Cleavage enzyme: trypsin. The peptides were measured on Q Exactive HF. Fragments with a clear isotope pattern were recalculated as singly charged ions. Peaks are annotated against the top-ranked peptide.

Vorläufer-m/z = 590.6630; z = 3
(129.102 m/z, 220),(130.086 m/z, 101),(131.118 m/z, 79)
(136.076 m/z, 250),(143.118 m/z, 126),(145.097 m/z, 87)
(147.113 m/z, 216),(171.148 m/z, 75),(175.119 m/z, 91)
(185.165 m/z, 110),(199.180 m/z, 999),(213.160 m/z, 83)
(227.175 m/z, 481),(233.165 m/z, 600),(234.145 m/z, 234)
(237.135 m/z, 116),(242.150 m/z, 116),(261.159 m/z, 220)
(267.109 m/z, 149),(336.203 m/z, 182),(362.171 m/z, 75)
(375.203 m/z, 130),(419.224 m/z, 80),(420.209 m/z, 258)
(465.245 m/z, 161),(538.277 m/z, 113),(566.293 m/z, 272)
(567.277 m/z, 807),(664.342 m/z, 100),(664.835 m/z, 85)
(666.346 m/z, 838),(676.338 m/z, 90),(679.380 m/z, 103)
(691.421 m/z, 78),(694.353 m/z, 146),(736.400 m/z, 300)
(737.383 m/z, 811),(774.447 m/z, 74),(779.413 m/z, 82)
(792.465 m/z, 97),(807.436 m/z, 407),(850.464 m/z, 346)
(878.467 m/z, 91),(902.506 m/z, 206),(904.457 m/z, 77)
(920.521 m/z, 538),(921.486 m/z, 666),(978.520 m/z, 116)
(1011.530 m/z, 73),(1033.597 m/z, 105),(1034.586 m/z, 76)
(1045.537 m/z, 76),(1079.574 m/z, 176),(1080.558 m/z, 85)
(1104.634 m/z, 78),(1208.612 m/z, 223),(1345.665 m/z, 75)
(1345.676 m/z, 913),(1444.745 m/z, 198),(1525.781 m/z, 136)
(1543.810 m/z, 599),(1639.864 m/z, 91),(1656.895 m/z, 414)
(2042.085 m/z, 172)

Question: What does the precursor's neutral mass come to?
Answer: The calculation (m/z − 1.00728) × 3 returns 1768.967 Da.

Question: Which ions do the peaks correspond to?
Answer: 199.18 -> a2, 1345.68 -> y12, 666.35 -> y6, 737.38 -> y7, 567.28 -> y5, 1543.81 -> y14, 920.52 -> b8, 227.18 -> b2, 1656.90 -> y15, 850.46 -> y8, 420.21 -> y4, 234.15 -> y2, 1208.61 -> y11, 129.10 -> y1-H2O, 147.11 -> y1, 902.51 -> b8-H2O, 1444.75 -> y13, 336.20 -> int(VVH), 1079.57 -> y10, 465.25 -> int(VVHE), 267.11 -> int(HE), 242.15 -> int(QL), 978.52 -> y9, 237.14 -> int(VH), 185.17 -> int(LV-CO), 1033.60 -> b9, 130.09 -> y1-NH3, 664.34 -> y12-H2O++, 792.47 -> b7, 1639.86 -> y15-NH3, 213.16 -> int(LV), 691.42 -> b6, 1104.63 -> b10, 362.17 -> int(VFD), 774.45 -> b7-H2O

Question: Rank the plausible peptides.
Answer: ILVVHETQLAVFDASK
Match probability: 99%

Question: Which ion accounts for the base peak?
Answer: m/z 199.180 corresponds to a2, i.e. the first 2 residues (IL), charge 1+, minus CO.

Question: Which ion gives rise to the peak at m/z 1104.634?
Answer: The annotation at m/z 1104.634 is b10, which stands for the first 10 residues (ILVVHETQLA), charge 1+.

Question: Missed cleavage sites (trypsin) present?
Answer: None.